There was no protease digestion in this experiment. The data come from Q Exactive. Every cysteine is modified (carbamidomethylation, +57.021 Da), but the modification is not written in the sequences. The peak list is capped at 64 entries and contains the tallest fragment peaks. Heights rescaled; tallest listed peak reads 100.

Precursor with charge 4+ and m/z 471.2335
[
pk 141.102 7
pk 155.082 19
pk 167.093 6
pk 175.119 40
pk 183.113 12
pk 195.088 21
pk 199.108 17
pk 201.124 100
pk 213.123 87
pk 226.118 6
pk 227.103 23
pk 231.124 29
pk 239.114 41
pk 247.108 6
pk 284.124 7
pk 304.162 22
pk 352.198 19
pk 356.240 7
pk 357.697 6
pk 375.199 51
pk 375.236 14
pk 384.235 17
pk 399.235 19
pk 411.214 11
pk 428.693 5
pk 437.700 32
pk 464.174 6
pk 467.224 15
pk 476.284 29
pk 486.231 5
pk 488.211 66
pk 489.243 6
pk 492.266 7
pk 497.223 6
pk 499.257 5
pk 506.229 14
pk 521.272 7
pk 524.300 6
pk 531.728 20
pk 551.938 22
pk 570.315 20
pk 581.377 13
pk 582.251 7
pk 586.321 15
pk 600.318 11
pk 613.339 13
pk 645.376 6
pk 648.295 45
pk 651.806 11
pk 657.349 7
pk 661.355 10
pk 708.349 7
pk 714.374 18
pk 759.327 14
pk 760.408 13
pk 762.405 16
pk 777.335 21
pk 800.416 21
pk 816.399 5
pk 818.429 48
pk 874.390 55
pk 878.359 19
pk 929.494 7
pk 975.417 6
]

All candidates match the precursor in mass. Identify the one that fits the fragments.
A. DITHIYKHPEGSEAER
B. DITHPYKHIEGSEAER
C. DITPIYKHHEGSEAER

The answer is A, DITHIYKHPEGSEAER.

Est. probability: 99%
Assigned peaks: [(175.119, "y1"), (304.162, "y2"), (375.199, "y3"), (648.295, "y6"), (777.335, "y7"), (874.390, "y8"), (437.700, "y8²⁺"), (506.229, "y9²⁺"), (651.806, "y11²⁺"), (708.349, "y12²⁺"), (551.938, "y14³⁺"), (467.224, "b4"), (486.231, "y4-H2O"), (759.327, "y7-H2O"), (428.693, "y8-H2O²⁺"), (497.223, "y9-H2O²⁺"), (201.124, "a2"), (284.124, "internal PEG"), (352.198, "internal ITH")]